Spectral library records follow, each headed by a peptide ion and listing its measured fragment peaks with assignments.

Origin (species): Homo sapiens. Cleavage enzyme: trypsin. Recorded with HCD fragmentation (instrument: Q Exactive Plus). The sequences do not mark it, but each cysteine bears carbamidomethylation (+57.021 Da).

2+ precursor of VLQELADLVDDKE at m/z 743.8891
185.165 = 100 a2,
129.103 = 77,
244.165 = 59,
506.210 = 57 y4,
904.426 = 50 y8,
101.071 = 48 immonium Q,
213.160 = 45 b2,
258.109 = 37 internal-QE,
391.183 = 37 y3,
833.388 = 34 y7,
276.156 = 34 y2,
718.363 = 33 y6,
300.156 = 31 internal-LAD,
605.277 = 30 y5,
1017.516 = 30 y9,
1146.557 = 29 y10,
371.192 = 27 internal-LQE,
341.219 = 27 b3,
354.167 = 26,
242.150 = 25 internal-LQ,
540.226 = 20,
470.261 = 20 b4,
147.113 = 20,
1257.594 = 20 y11-NH3,
136.076 = 19,
201.124 = 18 internal-DL-CO,
628.804 = 18 y11-H2O^2,
229.118 = 17 internal-DL,
120.081 = 16,
270.108 = 16,
244.130 = 15 internal-DK,
226.119 = 15,
759.394 = 15,
1274.619 = 14 y11,
173.128 = 14,
230.112 = 13 internal-QE-CO,
243.133 = 12 internal-EL,
933.497 = 12,
226.155 = 12,
155.082 = 12,
240.097 = 11 internal-QE-H2O,
399.224 = 11 internal-ADLV,
831.353 = 11,
102.055 = 11 immonium E,
400.255 = 11,
702.304 = 10,
456.172 = 10,
175.119 = 10,
930.418 = 10,
425.203 = 10,
241.082 = 10,
215.139 = 9 internal-EL-CO,
323.136 = 9,
524.273 = 9,
539.244 = 9,
110.071 = 9,
1128.528 = 9,
328.186 = 9 internal-DLV,
359.157 = 9 internal-DDK,
342.203 = 8,
169.097 = 8,
341.145 = 8,
413.241 = 8 internal-LADL,
1275.593 = 8
Probability: 99%

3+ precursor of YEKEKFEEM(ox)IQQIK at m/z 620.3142
136.076 = 100 immonium Y,
129.102 = 68 y1-H2O,
120.081 = 31 immonium F,
265.118 = 30 a2,
147.113 = 29 y1,
110.072 = 25,
130.086 = 23 y1-NH3,
240.134 = 15 internal-EK-H2O,
175.119 = 14,
101.071 = 12 immonium Q,
173.129 = 10,
260.198 = 9 y2,
293.113 = 9 b2,
629.402 = 8 y5,
207.112 = 8,
751.918 = 8 y12-CH4SO^2,
516.315 = 7 y4,
783.915 = 7 y12^2,
201.124 = 6,
499.290 = 6 y4-NH3,
202.086 = 6,
261.156 = 6,
226.118 = 5,
242.150 = 5 internal-IQ,
314.135 = 5,
970.502 = 5,
169.134 = 5,
187.144 = 5,
119.049 = 5,
102.055 = 5 immonium E,
388.255 = 5 y3,
227.102 = 5,
258.145 = 4 internal-EK,
371.229 = 4 y3-NH3,
498.302 = 4 y4-H2O,
598.981 = 4 parent-CH4SO^3,
257.124 = 4 internal-QQ,
199.107 = 4,
215.139 = 4,
1034.506 = 4 y8,
129.066 = 4,
807.409 = 4 b6-H2O,
197.129 = 4,
244.130 = 4,
663.324 = 4,
143.118 = 4,
791.370 = 4 b12-H2O^2,
615.770 = 4 b9^2,
1117.573 = 4,
841.472 = 4,
185.165 = 4,
712.435 = 4 y6-CH4SO,
938.426 = 3,
623.343 = 3,
583.769 = 3,
195.113 = 3,
240.098 = 3,
374.240 = 3,
199.181 = 3,
279.133 = 3,
797.932 = 3,
158.092 = 3,
228.134 = 3,
171.113 = 3
Probability: 99%

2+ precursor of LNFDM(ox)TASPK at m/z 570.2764
311.139 = 100,
129.102 = 99 y1-H2O,
120.081 = 94 immonium F,
260.197 = 86,
110.072 = 82,
147.113 = 76 y1,
283.144 = 69,
272.172 = 69,
136.076 = 66,
228.134 = 64 b2,
244.166 = 52 y2,
848.414 = 52 y8-CH4SO,
175.119 = 45,
890.484 = 44,
183.113 = 43,
130.086 = 43 y1-NH3,
765.345 = 38 y7,
331.198 = 35 y3,
251.150 = 34,
912.411 = 33 y8,
701.347 = 32 y7-CH4SO,
211.108 = 28 b2-NH3,
234.123 = 25,
819.446 = 22,
277.156 = 21,
962.457 = 18 y9-CH4SO,
650.320 = 18 y6,
322.188 = 17,
586.318 = 16 y6-CH4SO,
242.185 = 16,
200.140 = 15 a2,
217.134 = 14,
706.367 = 14,
101.071 = 14,
407.266 = 13,
249.160 = 13,
199.181 = 13,
223.155 = 12,
141.102 = 12,
102.056 = 11,
424.225 = 11,
166.061 = 11,
1026.459 = 11 y9,
503.285 = 11 y5,
226.156 = 10 y2-H2O,
245.129 = 10,
209.104 = 10,
635.328 = 10,
185.165 = 10,
402.237 = 9 y4,
506.262 = 9,
173.129 = 9,
201.124 = 9,
177.103 = 9,
1009.428 = 9 y9-NH3,
514.281 = 8,
145.061 = 8,
267.150 = 8,
159.113 = 7,
423.263 = 7,
958.530 = 7,
963.472 = 7,
830.413 = 7,
945.434 = 7
Probability: 99%

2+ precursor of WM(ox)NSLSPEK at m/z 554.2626
129.102 = 100 y1-H2O,
110.072 = 96,
136.076 = 71,
147.113 = 63 y1,
120.081 = 53,
159.092 = 51 immonium W,
130.086 = 39 y1-NH3,
175.119 = 33,
261.124 = 31,
373.208 = 31 y3,
253.097 = 30,
294.182 = 29,
170.060 = 29,
233.128 = 21,
460.239 = 18 y4,
774.397 = 17 y7,
272.172 = 16,
102.055 = 16 immonium E,
199.180 = 15,
132.081 = 14,
258.145 = 13 y2-H2O,
143.118 = 12,
408.192 = 12,
722.359 = 12,
101.071 = 11,
173.128 = 10,
251.150 = 10,
187.144 = 10,
155.082 = 10,
660.352 = 10 y6,
517.263 = 9,
201.123 = 9,
185.165 = 9,
221.104 = 9,
225.101 = 9,
240.134 = 9,
857.433 = 9 y8-CH4SO,
115.087 = 8,
204.134 = 8,
127.087 = 8,
129.066 = 8,
921.431 = 8 y8,
526.242 = 8,
207.112 = 8,
457.245 = 8,
156.076 = 7,
757.373 = 7 y7-NH3,
215.139 = 7,
294.150 = 7,
110.079 = 7,
157.133 = 7,
573.324 = 7 y5,
130.066 = 7,
149.071 = 7,
226.119 = 7,
197.128 = 7,
708.305 = 7,
223.156 = 7,
199.107 = 7,
180.100 = 6,
169.097 = 6,
141.102 = 6,
185.128 = 6,
216.134 = 6
Probability: 99%

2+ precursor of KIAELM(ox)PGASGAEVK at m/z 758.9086
815.426 = 100 y9,
129.102 = 88 y1-H2O,
147.113 = 28 y1,
246.181 = 25 y2,
726.906 = 22 parent-CH4SO^2,
638.387 = 20 b6-CH4SO,
898.466 = 20 y10-CH4SO,
1211.633 = 17 y13-CH4SO,
1275.628 = 16 y13,
570.252 = 16,
197.165 = 15,
962.469 = 14 y10,
702.384 = 13 b6,
130.086 = 12 y1-NH3,
136.076 = 10,
314.172 = 10 internal-IAE,
718.371 = 10 y8,
1271.631 = 10 b13,
1011.555 = 10,
590.319 = 10 y6,
461.208 = 9 internal-AELM(ox),
669.320 = 9,
527.354 = 9 a5,
175.119 = 9,
242.186 = 8 b2,
1207.619 = 8,
138.055 = 8,
442.265 = 8 b4,
555.349 = 8 b5,
1276.609 = 8,
1075.533 = 8 y11,
313.224 = 7 b3,
517.277 = 7,
110.071 = 7,
441.209 = 7 internal-PGASGA,
155.118 = 7,
201.087 = 7 internal-AE,
224.176 = 6 b2-H2O,
1140.575 = 6,
102.055 = 6 immonium E,
503.285 = 6 y5,
797.408 = 6 y9-H2O,
357.214 = 5 y3-H2O,
610.392 = 5,
963.457 = 5,
674.386 = 5 a6,
226.118 = 5 internal-PGA,
126.055 = 5,
214.191 = 5 a2,
101.108 = 5 a1,
1324.707 = 5 y14-CH4SO,
1204.583 = 5 y12,
204.087 = 4,
552.240 = 4,
228.170 = 4 y2-H2O,
1142.583 = 4 b12,
185.128 = 4 internal-IA,
375.225 = 4 y3,
261.127 = 4 internal-LM(ox),
120.081 = 4,
944.449 = 4 y10-H2O,
390.172 = 4 internal-ELM(ox),
201.124 = 4,
213.123 = 4
Probability: 99%